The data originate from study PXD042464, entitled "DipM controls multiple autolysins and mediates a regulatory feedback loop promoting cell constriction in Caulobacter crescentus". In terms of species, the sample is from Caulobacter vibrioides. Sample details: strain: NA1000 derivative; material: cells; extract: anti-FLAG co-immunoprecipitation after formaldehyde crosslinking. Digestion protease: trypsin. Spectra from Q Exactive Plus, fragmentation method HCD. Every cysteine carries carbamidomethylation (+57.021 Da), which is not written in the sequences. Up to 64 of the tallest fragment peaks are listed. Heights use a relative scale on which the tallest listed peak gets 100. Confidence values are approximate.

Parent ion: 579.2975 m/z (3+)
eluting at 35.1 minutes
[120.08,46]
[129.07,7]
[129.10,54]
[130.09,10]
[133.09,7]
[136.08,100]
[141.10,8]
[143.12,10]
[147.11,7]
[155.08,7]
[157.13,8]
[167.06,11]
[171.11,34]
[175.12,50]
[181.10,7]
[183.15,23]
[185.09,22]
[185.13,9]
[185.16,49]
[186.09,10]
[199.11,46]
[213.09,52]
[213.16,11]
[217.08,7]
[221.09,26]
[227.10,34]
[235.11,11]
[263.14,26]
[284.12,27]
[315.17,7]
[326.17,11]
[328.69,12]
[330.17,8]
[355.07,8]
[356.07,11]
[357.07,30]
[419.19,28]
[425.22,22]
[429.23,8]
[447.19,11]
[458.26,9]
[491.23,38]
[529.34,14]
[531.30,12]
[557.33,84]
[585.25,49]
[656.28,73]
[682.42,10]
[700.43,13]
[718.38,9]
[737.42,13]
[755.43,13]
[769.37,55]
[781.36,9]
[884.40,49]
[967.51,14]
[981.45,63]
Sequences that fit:
- KSELVPTPDLACSYR (strong)
Chemical formula: C75H122N20O25S; Monoisotopic mass: 1734.8611 Da; Precursor error: +5.5 ppm; Cleavages seen: 9 of 14; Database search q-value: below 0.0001; Order taken from the database: K1-L4, P6-T7, S13-Y14
Marked peaks:
175.12 → y1
425.22 → y3
585.25 → y4
656.28 → y5
769.37 → y6
884.40 → y7
981.45 → y8
491.23 → y8^2+
458.26 → b4
557.33 → b5
755.43 → b7
967.51 → b9
284.12 → y4-H2O^2+
199.11 → b2-NH3
737.42 → b7-H2O
529.34 → a5
157.13 → internal LA-CO
185.09 → internal PD-CO
185.13 → internal LA
185.16 → internal LV-CO
213.09 → internal PD
213.16 → internal LV
217.08 → internal SE
326.17 → internal PDL
330.17 → internal SEL
429.23 → internal SELV
136.08 → imm. Y